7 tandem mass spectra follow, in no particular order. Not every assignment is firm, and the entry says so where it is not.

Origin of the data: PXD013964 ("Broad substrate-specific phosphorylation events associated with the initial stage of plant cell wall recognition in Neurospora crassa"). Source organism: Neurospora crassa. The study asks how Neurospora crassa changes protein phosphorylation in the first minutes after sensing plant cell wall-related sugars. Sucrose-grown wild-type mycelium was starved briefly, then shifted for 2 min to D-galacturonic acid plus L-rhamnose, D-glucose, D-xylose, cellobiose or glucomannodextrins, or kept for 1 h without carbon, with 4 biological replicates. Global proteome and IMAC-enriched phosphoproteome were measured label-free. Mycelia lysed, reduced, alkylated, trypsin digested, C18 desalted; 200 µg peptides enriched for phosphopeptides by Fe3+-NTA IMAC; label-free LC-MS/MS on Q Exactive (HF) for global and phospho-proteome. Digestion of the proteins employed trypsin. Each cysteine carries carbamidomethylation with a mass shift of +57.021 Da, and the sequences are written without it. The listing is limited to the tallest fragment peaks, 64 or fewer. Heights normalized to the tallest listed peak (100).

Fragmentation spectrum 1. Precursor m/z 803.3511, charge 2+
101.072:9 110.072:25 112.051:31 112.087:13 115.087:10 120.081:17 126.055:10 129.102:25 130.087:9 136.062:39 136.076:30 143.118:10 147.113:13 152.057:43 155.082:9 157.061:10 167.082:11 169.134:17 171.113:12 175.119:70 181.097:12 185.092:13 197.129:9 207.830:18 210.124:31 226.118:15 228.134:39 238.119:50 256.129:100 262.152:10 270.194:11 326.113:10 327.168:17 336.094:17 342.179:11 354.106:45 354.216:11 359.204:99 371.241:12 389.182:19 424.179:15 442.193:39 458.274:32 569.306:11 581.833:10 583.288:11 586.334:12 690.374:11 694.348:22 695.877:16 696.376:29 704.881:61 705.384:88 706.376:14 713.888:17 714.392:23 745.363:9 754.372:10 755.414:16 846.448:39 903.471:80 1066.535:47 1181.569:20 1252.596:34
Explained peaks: 175.119 y1; 262.152 y2; 359.204 y3; 458.274 y4; 586.334 y5; 846.448 y7; 903.471 y8; 1066.535 y9; 1181.569 y10; 1252.596 y11; 354.106 b3; 342.179 y3-NH3; 569.306 y5-NH3; 157.061 b2-H3PO4; 256.129 b3-H3PO4; 336.094 b3-H2O; 327.168 b4-H3PO4; 442.193 b5-H3PO4; 326.113 a3; 754.372 p-H3PO4++; 143.118 internal VA-CO; 155.082 internal GP; 167.082 internal PS-H2O; 169.134 internal VP-CO; 171.113 internal VA; 185.092 internal PS; 197.129 internal VP; 228.134 internal QV; 389.182 internal PYQ; 101.072 imm. Q; 112.087 imm. R-NH3; 136.076 imm. Y
Best match: SS(ph)VADYGPYQVPSR
Confidence in the match: 60%
Other possibilities: S(ph)SVADYGPYQVPSR (40%)
Protein: Uncharacterized protein (NCU03356, Q7RXE0)

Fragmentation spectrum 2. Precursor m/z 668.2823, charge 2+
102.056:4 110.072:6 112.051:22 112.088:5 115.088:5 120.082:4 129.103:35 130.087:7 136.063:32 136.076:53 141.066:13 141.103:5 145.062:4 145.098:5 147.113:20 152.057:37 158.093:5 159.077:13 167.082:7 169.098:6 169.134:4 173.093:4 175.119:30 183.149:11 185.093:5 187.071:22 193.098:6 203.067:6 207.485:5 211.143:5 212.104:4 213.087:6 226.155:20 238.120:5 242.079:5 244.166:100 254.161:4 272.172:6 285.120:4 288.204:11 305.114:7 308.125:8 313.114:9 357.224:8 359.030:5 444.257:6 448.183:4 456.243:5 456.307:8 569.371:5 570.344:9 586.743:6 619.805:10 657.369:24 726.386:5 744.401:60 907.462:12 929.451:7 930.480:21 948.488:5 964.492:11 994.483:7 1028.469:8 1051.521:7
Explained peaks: 175.119 y1; 288.204 y2; 187.071 b2; 158.093 y1-NH3; 357.224 y3-H3PO4; 570.344 y5-H3PO4; 657.369 y6-H3PO4; 744.401 y7-H3PO4; 907.462 y8-H3PO4; 964.492 y9-H3PO4; 1051.521 y10-H3PO4; 313.114 b4-H2O; 159.077 a2; 308.125 internal SGY; 112.088 imm. R-NH3; 136.076 imm. Y
Best match: ADSGYSSNVS(ph)LR
Confidence in the match: 90%
Other possibilities: ADSGYSS(ph)NVSLR (10%)
Calculated monoisotopic mass: 1334.5504 Da
Precursor error: -0.2 ppm
Protein: Proteophosphoglycan ppg4 (NCU02172, Q7SEP5)
Order not shown by the fragments: A1-D2, S3-S10

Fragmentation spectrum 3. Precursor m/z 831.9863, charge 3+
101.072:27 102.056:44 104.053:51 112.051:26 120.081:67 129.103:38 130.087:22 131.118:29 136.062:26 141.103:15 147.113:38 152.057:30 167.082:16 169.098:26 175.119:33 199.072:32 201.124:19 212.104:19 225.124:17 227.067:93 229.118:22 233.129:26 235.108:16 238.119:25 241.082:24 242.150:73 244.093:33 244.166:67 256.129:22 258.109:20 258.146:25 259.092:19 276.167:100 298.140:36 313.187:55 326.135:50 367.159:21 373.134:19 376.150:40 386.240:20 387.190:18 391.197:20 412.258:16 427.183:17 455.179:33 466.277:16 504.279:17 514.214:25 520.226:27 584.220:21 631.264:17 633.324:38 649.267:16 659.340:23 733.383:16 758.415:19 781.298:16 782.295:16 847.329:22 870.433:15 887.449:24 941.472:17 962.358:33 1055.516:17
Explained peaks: 147.113 y1; 520.226 y4; 649.267 y5; 242.150 b2; 313.187 b3; 412.258 b4; 129.103 y1-H2O; 130.087 y1-NH3; 258.146 y2-H2O; 387.190 y3-H2O; 631.264 y5-H2O; 847.329 y7-H3PO4; 962.358 y8-H3PO4; 225.124 b2-NH3; 373.134 internal EDQ; 101.072 imm. Q; 102.056 imm. E; 104.053 imm. M; 120.081 imm. F
Best match: LQAVEDQEMQDFDS(ph)EEDEEK
Confidence in the match: 90%
Calculated monoisotopic mass: 2492.9414 Da
Precursor error: -1.8 ppm
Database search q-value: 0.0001
Protein: U3 small nucleolar RNA-associated protein 11 (NCU03133, Q7SDV7)
Order not shown by the fragments: L1-Q2, E5-E15, D17-E19

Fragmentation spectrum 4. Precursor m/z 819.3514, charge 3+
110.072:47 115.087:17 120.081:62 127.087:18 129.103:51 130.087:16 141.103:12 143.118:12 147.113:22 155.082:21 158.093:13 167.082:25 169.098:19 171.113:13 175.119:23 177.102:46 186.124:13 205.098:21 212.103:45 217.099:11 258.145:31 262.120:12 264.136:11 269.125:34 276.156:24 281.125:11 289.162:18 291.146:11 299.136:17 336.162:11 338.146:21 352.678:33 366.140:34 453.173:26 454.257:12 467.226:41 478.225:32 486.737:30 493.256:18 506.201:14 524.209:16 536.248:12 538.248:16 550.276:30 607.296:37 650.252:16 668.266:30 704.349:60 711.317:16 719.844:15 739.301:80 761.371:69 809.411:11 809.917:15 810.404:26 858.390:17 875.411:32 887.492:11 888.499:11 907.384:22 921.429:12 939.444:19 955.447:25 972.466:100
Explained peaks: 175.119 y1; 289.162 y3; 493.256 y5; 550.276 y6; 607.296 y7; 704.349 y8; 352.678 y8++; 761.371 y9; 875.411 y10; 972.466 y11; 486.737 y11++; 719.844 y16++; 205.098 b2; 262.120 b3; 158.093 y1-NH3; 858.390 y10-NH3; 955.447 y11-NH3; 478.225 y11-NH3++; 177.102 a2; 127.087 internal GP-CO; 141.103 internal AP-CO; 155.082 internal GP; 169.098 internal AP; 212.103 internal PN; 269.125 internal PNG; 281.125 internal PSN-H2O; 299.136 internal PSN; 467.226 internal PPSNA; 120.081 imm. F
Best match: GFGGPGGSSFS(ph)PPSNAPNGPGGGFGGR
Confidence in the match: 55%
Other possibilities: GFGGPGGSS(ph)FSPPSNAPNGPGGGFGGR (15%); GFGGPGGS(ph)SFSPPSNAPNGPGGGFGGR (15%)
Protein: RRM domain-containing protein (NCU07548, Q7S301)

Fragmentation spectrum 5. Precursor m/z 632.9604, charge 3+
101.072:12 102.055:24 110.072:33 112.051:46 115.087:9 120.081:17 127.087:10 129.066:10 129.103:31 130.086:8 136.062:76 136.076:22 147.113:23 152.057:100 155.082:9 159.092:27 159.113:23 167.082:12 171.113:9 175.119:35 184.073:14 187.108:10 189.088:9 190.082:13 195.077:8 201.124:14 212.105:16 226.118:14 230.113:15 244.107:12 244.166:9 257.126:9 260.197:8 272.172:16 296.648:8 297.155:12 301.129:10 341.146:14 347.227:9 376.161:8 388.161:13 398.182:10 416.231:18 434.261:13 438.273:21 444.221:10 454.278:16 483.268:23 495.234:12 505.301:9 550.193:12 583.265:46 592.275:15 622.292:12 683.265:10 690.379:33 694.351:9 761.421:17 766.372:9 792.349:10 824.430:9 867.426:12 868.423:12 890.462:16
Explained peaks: 147.113 y1; 260.197 y2; 347.227 y3; 434.261 y4; 505.301 y5; 690.379 y8; 761.421 y9; 890.462 y10; 189.088 b2; 129.103 y1-H2O; 130.086 y1-NH3; 550.193 b5-H2O; 102.055 imm. E
Best match: STT(ph)PTPNEVEAGGAASSLK
Confidence in the match: 50%
Other possibilities: STTPT(ph)PNEVEAGGAASSLK (35%); none of these (15%)
Protein: Amino acid transporter (NCU05775, Q7S5R8)

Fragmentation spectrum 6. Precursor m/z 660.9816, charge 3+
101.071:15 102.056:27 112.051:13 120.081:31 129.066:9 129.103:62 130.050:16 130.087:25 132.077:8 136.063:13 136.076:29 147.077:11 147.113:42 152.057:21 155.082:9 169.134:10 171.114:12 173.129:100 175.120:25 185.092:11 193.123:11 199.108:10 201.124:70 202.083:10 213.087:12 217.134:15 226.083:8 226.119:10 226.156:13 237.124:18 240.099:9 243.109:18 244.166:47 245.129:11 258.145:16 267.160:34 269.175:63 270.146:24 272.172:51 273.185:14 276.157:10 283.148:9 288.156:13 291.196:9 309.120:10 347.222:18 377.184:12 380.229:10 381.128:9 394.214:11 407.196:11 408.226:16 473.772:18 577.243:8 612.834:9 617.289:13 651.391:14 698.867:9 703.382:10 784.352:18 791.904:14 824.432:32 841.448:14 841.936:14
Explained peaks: 147.113 y1; 381.128 b3; 577.243 b5; 129.103 y1-H2O; 130.087 y1-NH3; 703.382 y13-H3PO4++; 791.904 y14-H2O++; 283.148 b3-H3PO4
Best match: GRS(ph)PVIS(ph)PTDSPRPLNK
Confidence in the match: 70%
Other possibilities: GRS(ph)PVISPTDS(ph)PRPLNK (10%); GRS(ph)PVISPT(ph)DSPRPLNK (5%); none of these (15%)
Protein: Mucin-7 (NCU02952, Q7SHF2)

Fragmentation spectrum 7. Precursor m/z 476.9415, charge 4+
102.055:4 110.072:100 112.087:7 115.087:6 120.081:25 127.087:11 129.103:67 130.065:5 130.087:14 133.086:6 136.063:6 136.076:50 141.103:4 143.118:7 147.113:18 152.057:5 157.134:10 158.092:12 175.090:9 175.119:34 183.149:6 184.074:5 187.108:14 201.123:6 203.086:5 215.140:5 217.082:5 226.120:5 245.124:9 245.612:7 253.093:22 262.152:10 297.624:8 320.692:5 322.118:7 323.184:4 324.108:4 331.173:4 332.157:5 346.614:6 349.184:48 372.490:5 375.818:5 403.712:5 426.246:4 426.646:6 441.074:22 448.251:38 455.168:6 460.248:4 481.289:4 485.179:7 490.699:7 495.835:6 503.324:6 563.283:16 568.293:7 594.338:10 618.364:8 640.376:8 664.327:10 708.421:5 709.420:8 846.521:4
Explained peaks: 175.119 y1; 262.152 y2; 349.184 y3; 448.251 y4; 563.283 y5; 664.327 y6; 253.093 b2; 158.092 y1-NH3; 245.124 y2-NH3; 331.173 y3-H2O; 332.157 y3-NH3; 322.118 b3-H3PO4; 485.179 b4-H3PO4; 426.646 b7-H3PO4++; 490.699 b8-H3PO4++; 187.108 internal VS; 217.082 internal TD; 110.072 imm. H; 112.087 imm. R-NH3; 136.076 imm. Y
Best match: HDS(ph)YHDDKYTDVSSR
Confidence in the match: 95%
Calculated monoisotopic mass: 1903.7374 Da
Precursor error: -0.3 ppm
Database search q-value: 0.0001
Protein: Cytochrome b561 domain-containing protein (NCU15832, U9W8S9)
Order not shown by the fragments: H1-D2, S3-Y9